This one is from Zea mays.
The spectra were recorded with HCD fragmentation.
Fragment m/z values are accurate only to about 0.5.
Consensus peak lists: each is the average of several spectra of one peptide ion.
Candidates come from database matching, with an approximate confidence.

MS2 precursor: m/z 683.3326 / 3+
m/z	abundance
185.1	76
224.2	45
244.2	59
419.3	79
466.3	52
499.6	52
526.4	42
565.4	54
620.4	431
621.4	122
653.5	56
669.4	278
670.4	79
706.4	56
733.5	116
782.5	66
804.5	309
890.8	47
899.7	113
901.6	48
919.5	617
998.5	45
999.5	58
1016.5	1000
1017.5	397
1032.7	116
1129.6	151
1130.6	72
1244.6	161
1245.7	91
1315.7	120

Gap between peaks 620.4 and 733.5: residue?
The interval measures 113.1 and matches leucine or isoleucine (L/I), residue mass 113.1.

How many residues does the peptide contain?
Number of residues: 18.

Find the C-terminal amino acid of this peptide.
Arginine, i.e. R.

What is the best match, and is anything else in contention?
HLPASNLADLPDVDDHYR
Certainty: 99%

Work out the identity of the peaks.
- y8, 1016.5
- y7 or b9, 919.5
- b6, 620.4
- y8 M+1, 1017.5
- y6 or b8, 804.5
- y10 or b12, 1244.6
- y9, 1129.6
- b6 M+1, 621.4
- y11, 1315.7
- b7, 733.5
- b10, 1032.7
- y16 2+, 899.7
- b4, 419.3
- y9 M+1, 1130.6
- y8-NH3, 999.5
- y8-H2O, 998.5

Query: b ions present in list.
b4, b6, b7 and b10.